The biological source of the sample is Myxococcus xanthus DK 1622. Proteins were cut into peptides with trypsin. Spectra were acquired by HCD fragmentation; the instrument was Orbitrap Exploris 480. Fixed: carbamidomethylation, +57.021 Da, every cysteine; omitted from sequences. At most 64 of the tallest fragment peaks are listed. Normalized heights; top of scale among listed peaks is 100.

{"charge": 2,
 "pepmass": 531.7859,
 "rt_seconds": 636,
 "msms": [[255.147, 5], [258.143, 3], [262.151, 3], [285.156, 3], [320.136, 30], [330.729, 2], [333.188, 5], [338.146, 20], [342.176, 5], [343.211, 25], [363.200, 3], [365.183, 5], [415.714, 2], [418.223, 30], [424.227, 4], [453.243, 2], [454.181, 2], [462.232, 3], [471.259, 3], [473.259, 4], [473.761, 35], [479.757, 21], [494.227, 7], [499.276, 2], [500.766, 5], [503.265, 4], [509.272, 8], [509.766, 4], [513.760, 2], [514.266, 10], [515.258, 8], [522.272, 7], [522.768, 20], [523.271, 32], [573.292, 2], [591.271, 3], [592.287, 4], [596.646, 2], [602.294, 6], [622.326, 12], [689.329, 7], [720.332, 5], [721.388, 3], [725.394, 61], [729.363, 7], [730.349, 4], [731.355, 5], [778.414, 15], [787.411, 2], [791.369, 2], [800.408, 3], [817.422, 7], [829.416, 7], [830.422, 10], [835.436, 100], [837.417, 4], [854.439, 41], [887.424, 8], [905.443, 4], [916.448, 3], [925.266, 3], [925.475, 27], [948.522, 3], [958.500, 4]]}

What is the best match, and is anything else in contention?
NLGGVKEMSK
Reliability: 0.99
Competing matches: none in contention

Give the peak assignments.
y3 +MSK 365.18; y4 +E 494.23; y5 +K 622.33; y6 +V 721.39; y7 +G 778.41; y8 +G 835.44; y8^2 418.22; y9 +L 948.52; b3 +NLG 285.16; b4 +G 342.18; b8 829.42; b9 +S 916.45; y8-H2O 817.42; b5-NH3 424.23; prec-NH3^2 523.27

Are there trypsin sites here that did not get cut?
No cut occurred after K6, so the count is 1.